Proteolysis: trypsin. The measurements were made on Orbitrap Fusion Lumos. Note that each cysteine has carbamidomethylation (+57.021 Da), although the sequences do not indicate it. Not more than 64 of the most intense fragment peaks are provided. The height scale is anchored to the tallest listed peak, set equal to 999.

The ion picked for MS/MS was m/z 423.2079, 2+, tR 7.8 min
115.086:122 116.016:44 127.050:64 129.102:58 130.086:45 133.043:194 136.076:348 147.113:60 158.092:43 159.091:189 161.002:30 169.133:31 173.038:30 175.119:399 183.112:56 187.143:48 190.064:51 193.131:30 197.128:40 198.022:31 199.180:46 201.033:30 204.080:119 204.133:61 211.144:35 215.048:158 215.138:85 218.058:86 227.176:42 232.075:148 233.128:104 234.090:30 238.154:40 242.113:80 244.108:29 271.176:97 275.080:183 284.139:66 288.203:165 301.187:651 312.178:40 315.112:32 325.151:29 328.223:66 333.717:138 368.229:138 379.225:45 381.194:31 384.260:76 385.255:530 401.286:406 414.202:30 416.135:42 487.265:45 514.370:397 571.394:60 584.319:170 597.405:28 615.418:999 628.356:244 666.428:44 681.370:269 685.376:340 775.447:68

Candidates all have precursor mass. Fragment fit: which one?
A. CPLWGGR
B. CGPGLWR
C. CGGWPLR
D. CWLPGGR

(C)

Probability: 99%
Interpreted peaks:
133.043,a1
158.092,y1-NH3
159.091,imm. W
175.119,y1
190.064,a2
218.058,b2
271.176,y2-NH3
275.080,b3
288.203,y2
368.229,y3-NH3
385.255,y3
414.202,precursor-H2O++
628.356,y5
685.376,y6